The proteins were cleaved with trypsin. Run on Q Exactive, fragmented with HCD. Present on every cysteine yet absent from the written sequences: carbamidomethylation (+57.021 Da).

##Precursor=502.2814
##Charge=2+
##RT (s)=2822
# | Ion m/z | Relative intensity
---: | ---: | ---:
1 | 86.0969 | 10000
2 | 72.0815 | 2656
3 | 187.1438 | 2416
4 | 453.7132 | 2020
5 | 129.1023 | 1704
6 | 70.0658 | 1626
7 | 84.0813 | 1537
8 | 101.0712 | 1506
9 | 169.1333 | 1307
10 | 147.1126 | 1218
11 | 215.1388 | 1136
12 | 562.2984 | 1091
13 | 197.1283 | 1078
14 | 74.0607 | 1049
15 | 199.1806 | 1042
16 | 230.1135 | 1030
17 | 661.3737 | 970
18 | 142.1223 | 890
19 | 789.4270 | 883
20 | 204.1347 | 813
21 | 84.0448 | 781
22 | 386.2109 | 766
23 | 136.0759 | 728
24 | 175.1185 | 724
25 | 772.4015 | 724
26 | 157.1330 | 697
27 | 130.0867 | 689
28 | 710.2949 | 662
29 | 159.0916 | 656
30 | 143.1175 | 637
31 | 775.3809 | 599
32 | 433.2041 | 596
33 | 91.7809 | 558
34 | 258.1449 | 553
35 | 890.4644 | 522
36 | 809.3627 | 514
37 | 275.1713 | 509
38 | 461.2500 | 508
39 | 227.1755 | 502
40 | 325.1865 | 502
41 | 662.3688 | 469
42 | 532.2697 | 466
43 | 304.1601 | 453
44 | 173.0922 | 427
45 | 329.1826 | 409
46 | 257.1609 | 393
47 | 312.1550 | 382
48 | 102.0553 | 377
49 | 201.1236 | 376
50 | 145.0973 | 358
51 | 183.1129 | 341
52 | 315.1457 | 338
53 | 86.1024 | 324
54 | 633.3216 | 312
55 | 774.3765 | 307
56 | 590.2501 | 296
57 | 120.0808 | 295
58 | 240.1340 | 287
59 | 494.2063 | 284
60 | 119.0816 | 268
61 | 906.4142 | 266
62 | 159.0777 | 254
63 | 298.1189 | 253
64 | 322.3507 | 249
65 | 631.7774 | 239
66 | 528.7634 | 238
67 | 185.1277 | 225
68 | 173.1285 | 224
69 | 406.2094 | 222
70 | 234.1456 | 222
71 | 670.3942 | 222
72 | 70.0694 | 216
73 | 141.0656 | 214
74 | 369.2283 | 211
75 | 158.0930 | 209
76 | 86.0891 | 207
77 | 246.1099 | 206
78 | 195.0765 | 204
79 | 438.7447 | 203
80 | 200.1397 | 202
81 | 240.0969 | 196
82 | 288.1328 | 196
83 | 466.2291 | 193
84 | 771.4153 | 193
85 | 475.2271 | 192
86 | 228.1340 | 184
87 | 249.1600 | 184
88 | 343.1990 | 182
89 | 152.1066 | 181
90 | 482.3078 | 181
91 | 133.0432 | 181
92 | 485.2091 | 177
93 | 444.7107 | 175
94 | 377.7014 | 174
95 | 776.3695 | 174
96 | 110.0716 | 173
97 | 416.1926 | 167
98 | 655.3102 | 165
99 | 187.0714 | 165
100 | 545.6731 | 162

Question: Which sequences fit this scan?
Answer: ITQVTWQK, 99%

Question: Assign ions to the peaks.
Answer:
y1	147.1126
y2	275.1713
y3	461.2500
y4	562.2984
y6	789.4270
y7	890.4644
b2	215.1388
b3	343.1990
y1-H2O	129.1023
y1-NH3	130.0867
y2-H2O	257.1609
y2-NH3	258.1449
y6-H2O	771.4153
y6-NH3	772.4015
y6-H2O++	386.2109
b2-H2O	197.1283
b3-H2O	325.1865
a2	187.1438
internal-VT-CO	173.1285
internal-VT-H2O	183.1129
internal-QV-CO	200.1397
internal-VT	201.1236
internal-QV	228.1340
internal-TQ	230.1135
internal-TW	288.1328
internal-WQ	315.1457
internal-TQV	329.1826
internal-TWQ	416.1926
immonium V	72.0815
immonium T	74.0607
immonium Q-NH3	84.0448
immonium K-NH3	84.0813
immonium L/I	86.0969
immonium Q	101.0712
immonium W	159.0916
Further peaks fit a co-eluting peptide: VPVDEFDGK/2 at m/z 503.25, with y2 204.1347, y4 466.2291, y6 710.2949, y7 809.3627, y8 906.4142